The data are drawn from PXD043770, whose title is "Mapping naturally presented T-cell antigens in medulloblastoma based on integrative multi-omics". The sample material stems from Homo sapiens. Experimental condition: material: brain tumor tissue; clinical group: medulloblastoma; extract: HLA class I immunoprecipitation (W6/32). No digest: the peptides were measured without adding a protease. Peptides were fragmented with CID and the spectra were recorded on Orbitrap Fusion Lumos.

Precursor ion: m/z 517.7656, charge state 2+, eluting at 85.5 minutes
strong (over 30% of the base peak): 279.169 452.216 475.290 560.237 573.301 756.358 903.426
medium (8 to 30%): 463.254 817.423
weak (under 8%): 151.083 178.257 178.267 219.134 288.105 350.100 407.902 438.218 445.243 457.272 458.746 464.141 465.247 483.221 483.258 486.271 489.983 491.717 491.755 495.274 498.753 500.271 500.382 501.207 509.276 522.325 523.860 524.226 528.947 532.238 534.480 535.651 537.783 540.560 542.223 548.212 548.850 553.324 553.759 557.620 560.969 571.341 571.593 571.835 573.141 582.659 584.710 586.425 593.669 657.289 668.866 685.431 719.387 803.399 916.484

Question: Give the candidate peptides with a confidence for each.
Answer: {"SM(ox)DPLPVFL": 0.99}

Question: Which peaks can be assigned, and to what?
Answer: 279.169 [y2], 350.100 [b3], 475.290 [y4], 542.223 [b5-H2O], 560.237 [b5], 657.289 [b6], 685.431 [y6], 756.358 [b7], 903.426 [b8]